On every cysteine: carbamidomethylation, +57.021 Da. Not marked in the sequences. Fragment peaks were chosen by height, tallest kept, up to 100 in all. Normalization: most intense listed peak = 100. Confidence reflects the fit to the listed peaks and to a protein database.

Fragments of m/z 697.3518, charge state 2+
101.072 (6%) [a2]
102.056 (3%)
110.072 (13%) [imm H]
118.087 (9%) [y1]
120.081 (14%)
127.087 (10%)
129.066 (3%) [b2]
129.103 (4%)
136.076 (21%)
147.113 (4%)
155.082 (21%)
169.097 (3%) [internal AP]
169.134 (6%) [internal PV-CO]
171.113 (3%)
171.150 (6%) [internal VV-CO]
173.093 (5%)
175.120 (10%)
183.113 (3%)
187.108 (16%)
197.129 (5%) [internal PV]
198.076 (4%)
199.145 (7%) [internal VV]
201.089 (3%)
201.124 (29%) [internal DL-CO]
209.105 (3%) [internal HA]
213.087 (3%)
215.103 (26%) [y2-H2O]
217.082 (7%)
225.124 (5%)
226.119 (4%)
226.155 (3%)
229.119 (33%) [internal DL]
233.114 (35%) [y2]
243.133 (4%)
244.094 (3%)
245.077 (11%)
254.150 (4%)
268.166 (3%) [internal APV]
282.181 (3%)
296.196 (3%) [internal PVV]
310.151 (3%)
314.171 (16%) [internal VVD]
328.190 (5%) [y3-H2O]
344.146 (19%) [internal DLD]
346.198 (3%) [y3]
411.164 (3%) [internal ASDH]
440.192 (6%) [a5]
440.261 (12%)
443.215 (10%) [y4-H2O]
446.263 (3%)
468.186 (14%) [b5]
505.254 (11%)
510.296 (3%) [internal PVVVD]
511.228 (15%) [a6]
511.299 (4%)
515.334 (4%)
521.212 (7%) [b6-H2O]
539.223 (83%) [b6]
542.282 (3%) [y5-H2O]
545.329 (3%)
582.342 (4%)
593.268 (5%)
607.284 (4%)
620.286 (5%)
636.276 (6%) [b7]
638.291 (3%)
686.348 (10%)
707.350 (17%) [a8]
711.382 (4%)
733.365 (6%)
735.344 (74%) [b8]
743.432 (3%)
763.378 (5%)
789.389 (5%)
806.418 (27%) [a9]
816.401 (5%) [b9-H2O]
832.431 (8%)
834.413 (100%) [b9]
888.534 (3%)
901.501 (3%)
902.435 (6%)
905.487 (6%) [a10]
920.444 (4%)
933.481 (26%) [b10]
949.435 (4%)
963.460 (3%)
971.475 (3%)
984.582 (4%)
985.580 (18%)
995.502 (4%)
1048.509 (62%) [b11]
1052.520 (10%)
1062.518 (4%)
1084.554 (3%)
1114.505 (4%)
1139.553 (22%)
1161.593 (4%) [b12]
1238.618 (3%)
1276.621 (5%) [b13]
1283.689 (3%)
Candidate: GASDHAPVVVDLDV [near certain]
Molecular formula: C60H96N16O22; Monoisotopic mass: 1392.6885 Da; Mass error: +0.4 ppm; Share of listed intensity explained: 66%; Protein match: Exodeoxyribonuclease III (xthA, A0ABY3YW54); Species: Streptomyces rimosus; Residues whose order the peaks leave open: G1-A2, S3-H5

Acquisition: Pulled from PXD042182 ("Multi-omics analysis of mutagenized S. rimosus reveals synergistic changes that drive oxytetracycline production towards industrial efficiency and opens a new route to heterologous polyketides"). The sample derives from Streptomyces rimosus subsp. rimosus. Digestion: trypsin. Run on Q Exactive HF. Processing: isotope clusters collapsed and converted to charge 1; other peaks left as measured.